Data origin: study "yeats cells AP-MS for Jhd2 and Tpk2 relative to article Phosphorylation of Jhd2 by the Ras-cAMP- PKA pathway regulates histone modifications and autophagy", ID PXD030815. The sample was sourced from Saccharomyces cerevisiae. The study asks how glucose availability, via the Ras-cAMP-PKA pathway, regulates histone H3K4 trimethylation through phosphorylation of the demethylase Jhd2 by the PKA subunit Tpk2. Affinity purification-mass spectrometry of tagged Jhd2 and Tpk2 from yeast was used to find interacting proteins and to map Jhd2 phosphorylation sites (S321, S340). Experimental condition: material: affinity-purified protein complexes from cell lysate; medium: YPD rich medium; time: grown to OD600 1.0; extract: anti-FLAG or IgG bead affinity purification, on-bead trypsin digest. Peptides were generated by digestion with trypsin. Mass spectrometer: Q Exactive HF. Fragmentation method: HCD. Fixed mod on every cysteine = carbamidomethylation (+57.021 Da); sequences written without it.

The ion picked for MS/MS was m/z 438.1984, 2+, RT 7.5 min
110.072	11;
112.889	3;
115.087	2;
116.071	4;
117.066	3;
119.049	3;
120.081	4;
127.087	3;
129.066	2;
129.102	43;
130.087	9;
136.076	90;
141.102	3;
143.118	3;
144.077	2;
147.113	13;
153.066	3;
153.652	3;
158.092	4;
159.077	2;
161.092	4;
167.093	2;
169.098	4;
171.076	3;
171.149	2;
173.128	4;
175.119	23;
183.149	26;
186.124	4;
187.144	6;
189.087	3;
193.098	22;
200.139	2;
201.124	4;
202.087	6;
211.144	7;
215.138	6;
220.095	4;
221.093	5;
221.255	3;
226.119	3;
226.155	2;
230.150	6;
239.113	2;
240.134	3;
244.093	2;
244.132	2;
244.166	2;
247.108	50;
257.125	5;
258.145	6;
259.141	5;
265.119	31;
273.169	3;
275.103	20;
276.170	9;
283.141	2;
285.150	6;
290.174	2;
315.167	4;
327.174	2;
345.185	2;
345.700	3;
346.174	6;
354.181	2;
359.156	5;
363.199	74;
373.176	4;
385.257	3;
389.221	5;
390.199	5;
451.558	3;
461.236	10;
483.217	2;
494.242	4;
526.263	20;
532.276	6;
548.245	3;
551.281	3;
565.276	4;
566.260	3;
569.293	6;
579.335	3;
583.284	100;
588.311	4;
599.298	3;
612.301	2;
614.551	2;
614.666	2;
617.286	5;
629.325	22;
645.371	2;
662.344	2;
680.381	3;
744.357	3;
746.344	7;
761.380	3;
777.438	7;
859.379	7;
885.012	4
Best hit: EYGYSTR
Confidence in the match: confident, 99%
Modified residues: none | Precursor error: +0.2 ppm | Backbone bonds with an ion: 6 of 6 | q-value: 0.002 | Measured neutral mass: 874.382 Da | Order taken from the database: none
Ion assignments:
m/z 136.076: imm. Y
m/z 158.092: y1-NH3
m/z 161.092: int. ST-CO
m/z 171.076: int. ST-H2O
m/z 175.119: y1
m/z 189.087: int. ST
m/z 193.098: int. YG-CO
m/z 221.093: int. YG
m/z 259.141: y2-NH3
m/z 265.119: a2
m/z 275.103: b2-H2O
m/z 276.170: y2
m/z 283.141: y5-H2O++
m/z 345.185: y3-H2O
m/z 346.174: y3-NH3
m/z 363.199: y3
m/z 526.263: y4
m/z 565.276: y5-H2O
m/z 566.260: y5-NH3
m/z 583.284: y5
m/z 746.344: y6